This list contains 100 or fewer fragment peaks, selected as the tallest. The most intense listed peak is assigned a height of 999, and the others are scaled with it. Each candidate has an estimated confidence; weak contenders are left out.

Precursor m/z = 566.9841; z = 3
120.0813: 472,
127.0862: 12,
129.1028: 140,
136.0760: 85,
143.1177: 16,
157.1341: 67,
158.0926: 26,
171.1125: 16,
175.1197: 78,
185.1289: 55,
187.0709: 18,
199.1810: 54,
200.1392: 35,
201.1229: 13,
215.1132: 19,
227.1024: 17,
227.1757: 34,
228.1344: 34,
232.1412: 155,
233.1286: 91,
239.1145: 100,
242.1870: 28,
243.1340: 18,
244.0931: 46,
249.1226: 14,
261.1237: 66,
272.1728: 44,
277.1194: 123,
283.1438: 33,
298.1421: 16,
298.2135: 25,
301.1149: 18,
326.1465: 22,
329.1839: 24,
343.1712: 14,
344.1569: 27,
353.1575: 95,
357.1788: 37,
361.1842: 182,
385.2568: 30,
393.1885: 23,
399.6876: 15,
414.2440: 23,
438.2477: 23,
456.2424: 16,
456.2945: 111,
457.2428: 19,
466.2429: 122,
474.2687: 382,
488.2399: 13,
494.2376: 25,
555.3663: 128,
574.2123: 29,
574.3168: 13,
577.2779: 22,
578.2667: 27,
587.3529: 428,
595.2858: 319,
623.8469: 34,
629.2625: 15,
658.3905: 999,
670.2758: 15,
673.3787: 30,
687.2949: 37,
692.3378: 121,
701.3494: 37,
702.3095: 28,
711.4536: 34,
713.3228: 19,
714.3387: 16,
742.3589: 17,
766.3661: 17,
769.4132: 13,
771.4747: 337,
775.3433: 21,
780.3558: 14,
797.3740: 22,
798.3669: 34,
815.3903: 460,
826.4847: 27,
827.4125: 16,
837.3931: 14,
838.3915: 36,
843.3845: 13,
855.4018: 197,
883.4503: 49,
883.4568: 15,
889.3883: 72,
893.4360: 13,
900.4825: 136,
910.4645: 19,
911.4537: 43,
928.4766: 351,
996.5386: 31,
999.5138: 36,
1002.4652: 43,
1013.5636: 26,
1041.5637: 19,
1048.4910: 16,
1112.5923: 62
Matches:
  LKGN[Deamidated]TGENLLALLEGR, probability 95%
Formula: C73H127N21O25
Precursor mass error: -0.4 ppm
Explained intensity: 57%
Precursor neutral mass: 1697.930 Da
Labelled peaks: int LA-CO at 157.1341; y1-NH3 at 158.0926; y1 at 175.1197; int LA at 185.1289; int GE at 187.0709; int LL-CO at 199.1810; int NL-CO at 200.1392; y2-NH3 at 215.1132; int LL at 227.1757; int NL at 228.1344; y2 at 232.1412; b2 at 242.1870; int LE at 243.1340; int EN at 244.0931; int LLA at 298.2135; int GEN at 301.1149; y3-H2O at 343.1712; y3-NH3 at 344.1569; int ENL at 357.1788; y3 at 361.1842; b8-NH3++ at 399.6876; y4-NH3 at 457.2428; y4 at 474.2687; y5 at 587.3529; y6 at 658.3905; b7 at 701.3494; y7 at 771.4747; b8-H2O at 797.3740; b8-NH3 at 798.3669; b8 at 815.3903; a9 at 900.4825; b9-H2O at 910.4645; b9-NH3 at 911.4537; b9 at 928.4766; a10 at 1013.5636; b10 at 1041.5637; b11 at 1112.5923

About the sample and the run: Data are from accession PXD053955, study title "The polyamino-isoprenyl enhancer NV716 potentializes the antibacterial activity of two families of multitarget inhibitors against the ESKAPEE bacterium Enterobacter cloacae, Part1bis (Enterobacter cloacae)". This sample is of Enterobacter cloacae origin. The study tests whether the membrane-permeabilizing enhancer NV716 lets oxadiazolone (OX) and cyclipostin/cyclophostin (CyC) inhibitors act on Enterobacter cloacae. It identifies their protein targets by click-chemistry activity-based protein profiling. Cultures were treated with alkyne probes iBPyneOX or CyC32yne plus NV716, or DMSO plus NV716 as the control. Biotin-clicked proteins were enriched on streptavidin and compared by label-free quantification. Experimental condition: strain: ATCC 23355; material: cell lysate; extract: streptavidin enrichment of click-labelled proteins. Enzyme: trypsin. The spectra were recorded on Q Exactive Plus. Multiply charged fragments may be listed at their singly charged m/z, since the data were charge-deconvoluted.